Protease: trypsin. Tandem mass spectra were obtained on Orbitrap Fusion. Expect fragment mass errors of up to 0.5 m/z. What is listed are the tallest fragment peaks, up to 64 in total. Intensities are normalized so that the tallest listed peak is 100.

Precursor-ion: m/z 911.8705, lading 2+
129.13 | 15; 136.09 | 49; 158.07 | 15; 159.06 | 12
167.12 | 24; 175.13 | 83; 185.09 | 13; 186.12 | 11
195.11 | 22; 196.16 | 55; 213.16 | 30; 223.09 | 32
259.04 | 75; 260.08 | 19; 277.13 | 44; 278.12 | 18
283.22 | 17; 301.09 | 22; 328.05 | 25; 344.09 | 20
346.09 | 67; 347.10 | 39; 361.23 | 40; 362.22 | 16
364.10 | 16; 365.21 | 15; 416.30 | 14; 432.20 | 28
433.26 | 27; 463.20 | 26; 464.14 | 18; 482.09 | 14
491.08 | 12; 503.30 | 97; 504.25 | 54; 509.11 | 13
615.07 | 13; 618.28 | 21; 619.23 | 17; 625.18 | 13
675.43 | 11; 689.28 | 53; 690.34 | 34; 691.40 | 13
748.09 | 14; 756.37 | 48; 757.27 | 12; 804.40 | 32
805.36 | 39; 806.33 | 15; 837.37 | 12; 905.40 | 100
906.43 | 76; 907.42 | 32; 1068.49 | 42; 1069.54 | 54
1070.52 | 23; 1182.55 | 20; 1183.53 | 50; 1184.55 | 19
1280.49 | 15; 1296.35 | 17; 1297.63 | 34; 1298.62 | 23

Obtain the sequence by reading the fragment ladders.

With a charge of 2+, the precursor at m/z 911.8705 amounts to 1821.726 Da as a neutral molecule.

The y ladder begins at 19.018 (water plus a proton) and is read from the C-terminus:
y1 175.13: +156.11 = R
y2 361.23: +186.10 = W
y3 432.20: +70.97 = A
y4 503.30: +71.10 = A
y5 618.28: +114.98 = D
y6 689.28: +71.00 = A
y7 804.40: +115.12 = D
y8 905.40: +101.00 = T
y9 1068.49: +163.09 = Y
y10 1182.55: +114.06 = N
Gap between the last y ion and the whole peptide (MH+): 640.18 = an unresolved gap

b ladder as read from the N-terminus, with a proton (1.007) as the base:
b2 277.13: +276.12 = a gap that could be E + F, or E + M(+15.99), or L/I + Y
b3 364.10: +86.97 = S

Between the cleavages of b 364.10 and y 1182.55, by the precursor mass: 277.09 = a gap that could be N + Y

Reading, N- to C-terminus: [276.12]S[277.09]NYTDADAAWR (unresolved stretches are given as masses).

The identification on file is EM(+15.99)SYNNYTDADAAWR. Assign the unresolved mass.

- EM(+15.99): calculated 276.078, observed 276.12
- YN: calculated 277.106, observed 277.09
Total: 1821.726 Da calculated, 1821.726 Da from the precursor.

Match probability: 0.99
Matched peaks: y1 at 175.13, y2 at 361.23, y3 at 432.20, y4 at 503.30, y5 at 618.28, y6 at 689.28, y7 at 804.40, y8 at 905.40, y9 at 1068.49, y10 at 1182.55, b2 at 277.13, b3 at 364.10, y1-17 at 158.07, b2-18 at 259.04, b3-18 at 346.09, b4-18 at 509.11, imm(Y) at 136.09